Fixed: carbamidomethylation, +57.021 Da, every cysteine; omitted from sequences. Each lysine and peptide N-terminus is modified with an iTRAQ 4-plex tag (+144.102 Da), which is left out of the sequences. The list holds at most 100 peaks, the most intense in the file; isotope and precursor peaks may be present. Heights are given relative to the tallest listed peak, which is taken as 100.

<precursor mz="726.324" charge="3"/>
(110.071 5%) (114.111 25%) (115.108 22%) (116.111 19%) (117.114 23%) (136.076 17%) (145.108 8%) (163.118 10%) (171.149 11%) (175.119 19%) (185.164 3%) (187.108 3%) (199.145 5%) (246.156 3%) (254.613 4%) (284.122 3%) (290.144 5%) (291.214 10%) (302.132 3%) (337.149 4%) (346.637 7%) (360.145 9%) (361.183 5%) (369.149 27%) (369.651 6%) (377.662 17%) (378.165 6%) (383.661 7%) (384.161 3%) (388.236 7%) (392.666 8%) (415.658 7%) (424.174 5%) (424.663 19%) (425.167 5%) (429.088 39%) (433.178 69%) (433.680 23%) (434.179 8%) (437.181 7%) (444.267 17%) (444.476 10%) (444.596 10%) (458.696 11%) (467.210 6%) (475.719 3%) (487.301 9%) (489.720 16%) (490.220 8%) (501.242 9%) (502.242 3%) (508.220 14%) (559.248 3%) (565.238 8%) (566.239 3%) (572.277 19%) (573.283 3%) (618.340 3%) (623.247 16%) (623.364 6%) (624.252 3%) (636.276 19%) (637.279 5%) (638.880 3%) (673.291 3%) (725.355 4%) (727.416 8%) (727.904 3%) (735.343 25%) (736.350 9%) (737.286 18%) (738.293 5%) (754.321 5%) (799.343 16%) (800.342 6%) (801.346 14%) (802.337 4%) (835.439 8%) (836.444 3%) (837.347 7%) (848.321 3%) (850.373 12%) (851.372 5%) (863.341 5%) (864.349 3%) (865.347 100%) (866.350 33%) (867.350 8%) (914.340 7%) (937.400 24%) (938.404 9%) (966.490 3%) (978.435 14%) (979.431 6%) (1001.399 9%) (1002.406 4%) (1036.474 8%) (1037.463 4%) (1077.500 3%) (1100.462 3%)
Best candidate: TDM[Oxidation]DNQIVVSDYAQM[Oxidation]DR (prob. 99%)
Calculated monoisotopic mass: 2175.9534 Da | Explained intensity: 56% | Bonds covered: 15 of 16 | From protein: T-complex protein 1 subunit delta (CCT4, P50991) | Species: Homo sapiens | Measured neutral mass: 2175.950 Da
Explained peaks: reporter = 114.11 | reporter = 115.11 | reporter = 116.11 | reporter = 117.11 | immonium Y = 136.08 | intact tag = 145.11 | y1+ = 175.12 | b1+ = 246.16 | internal VSD-H2O = 284.12 | y2+ = 290.14 | internal VSD = 302.13 | b2+ = 361.18 | y3+ = 437.18 | y4-CH4SO+ = 501.24 | y4-CH4SO+ iso1 = 502.24 | b3+ = 508.22 | b4-CH4SO+ = 559.25 | y4+ = 565.24 | y4+ iso1 = 566.24 | y5-CH4SO+ = 572.28 | y5-CH4SO+ iso1 = 573.28 | b4+ = 623.25 | b4+ iso1 = 624.25 | y5+ = 636.28 | y5+ iso1 = 637.28 | b5-CH4SO+ = 673.29 | y6-CH4SO+ = 735.34 | y6-CH4SO+ iso1 = 736.35 | b5+ = 737.29 | b5+ iso1 = 738.29 | y6+ = 799.34 | y6+ iso1 = 800.34 | b6-CH4SO+ = 801.35 | b6-CH4SO+ iso1 = 802.34 | a6+ = 837.35 | b6-NH3+ = 848.32 | y7-CH4SO+ = 850.37 | y7-CH4SO+ iso1 = 851.37 | b6+ = 865.35 | b6+ iso1 = 866.35 | b6+ iso2 = 867.35 | y8-CH4SO+ = 937.40 | y8-CH4SO+ iso1 = 938.40 | b7+ = 978.44 | b7+ iso1 = 979.43 | y8+ = 1001.40 | y8+ iso1 = 1002.41 | y9-CH4SO+ = 1036.47 | y9-CH4SO+ iso1 = 1037.46 | b8+ = 1077.50 | y9+ = 1100.46

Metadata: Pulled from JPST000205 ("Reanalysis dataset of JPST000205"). The sample originates from Homo sapiens. enzyme=trypsin. Data acquired on LTQ Orbitrap Velos.